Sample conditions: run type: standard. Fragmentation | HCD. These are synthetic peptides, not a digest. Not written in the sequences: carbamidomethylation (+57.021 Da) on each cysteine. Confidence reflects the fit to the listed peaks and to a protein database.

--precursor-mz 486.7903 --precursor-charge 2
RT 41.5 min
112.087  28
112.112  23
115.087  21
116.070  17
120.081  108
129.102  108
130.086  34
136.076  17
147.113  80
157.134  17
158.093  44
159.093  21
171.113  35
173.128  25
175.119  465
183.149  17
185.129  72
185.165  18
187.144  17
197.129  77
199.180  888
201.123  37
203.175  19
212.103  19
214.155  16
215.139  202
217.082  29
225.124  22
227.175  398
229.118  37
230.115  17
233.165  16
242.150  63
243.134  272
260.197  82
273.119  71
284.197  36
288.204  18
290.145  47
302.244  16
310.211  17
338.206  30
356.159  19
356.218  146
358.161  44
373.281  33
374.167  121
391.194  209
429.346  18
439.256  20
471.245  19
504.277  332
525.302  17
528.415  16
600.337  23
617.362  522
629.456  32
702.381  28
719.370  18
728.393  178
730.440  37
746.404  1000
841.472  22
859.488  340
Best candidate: ILELLTDR
Conf.: near certain
Chemical formula: C43H77N11O14
Monoisotopic mass: 971.5651 Da
Mass error: +0.9 ppm
Intensity explained: 81%
Observed mass: 971.566 Da
Matched peaks: 175.119 y1, 290.145 y2, 391.194 y3, 504.277 y4, 617.362 y5, 746.404 y6, 859.488 y7, 227.175 b2, 356.218 b3, 158.093 y1-NH3, 273.119 y2-NH3, 374.167 y3-NH3, 600.337 y5-NH3, 728.393 y6-H2O, 841.472 y7-H2O, 338.206 b3-H2O, 199.180 a2, 187.144 int LT-CO, 197.129 int LT-H2O, 215.139 int LT, 217.082 int TD, 225.124 int LE-H2O, 243.134 int LE, 112.087 imm R-NH3